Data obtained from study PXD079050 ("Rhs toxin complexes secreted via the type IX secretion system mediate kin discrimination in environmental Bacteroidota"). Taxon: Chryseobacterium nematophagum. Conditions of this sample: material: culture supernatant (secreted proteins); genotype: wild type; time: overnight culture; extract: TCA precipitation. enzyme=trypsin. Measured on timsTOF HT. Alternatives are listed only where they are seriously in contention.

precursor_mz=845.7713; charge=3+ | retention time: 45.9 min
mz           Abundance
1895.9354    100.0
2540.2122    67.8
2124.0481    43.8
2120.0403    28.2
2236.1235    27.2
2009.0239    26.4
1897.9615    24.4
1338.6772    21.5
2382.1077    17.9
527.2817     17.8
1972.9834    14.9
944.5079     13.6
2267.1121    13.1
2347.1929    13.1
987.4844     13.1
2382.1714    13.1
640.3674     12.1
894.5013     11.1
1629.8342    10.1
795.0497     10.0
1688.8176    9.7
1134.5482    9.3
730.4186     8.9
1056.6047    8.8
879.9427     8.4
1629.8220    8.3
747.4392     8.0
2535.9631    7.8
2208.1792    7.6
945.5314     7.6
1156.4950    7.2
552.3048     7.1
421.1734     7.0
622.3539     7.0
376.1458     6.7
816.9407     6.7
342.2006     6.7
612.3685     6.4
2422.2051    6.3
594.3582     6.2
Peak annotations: [(552.3048, "y11^2"), (1895.9354, "y19"), (2009.0239, "y20"), (2236.1235, "y22"), (2422.2051, "y24"), (527.2817, "b5"), (640.3674, "b6"), (2347.1929, "y23-H2O"), (622.3539, "b6-H2O"), (612.3685, "a6"), (421.1734, "internal GDFT")]
Interpretation: IGQ[Deamidated]LNLPSSGDFTTGLAQSSDIGKK
Certainty: 30%
Not ruled out: IGQLN[Deamidated]LPSSGDFTTGLAQSSDIGKK (25%)
Observed mass: 2534.292 Da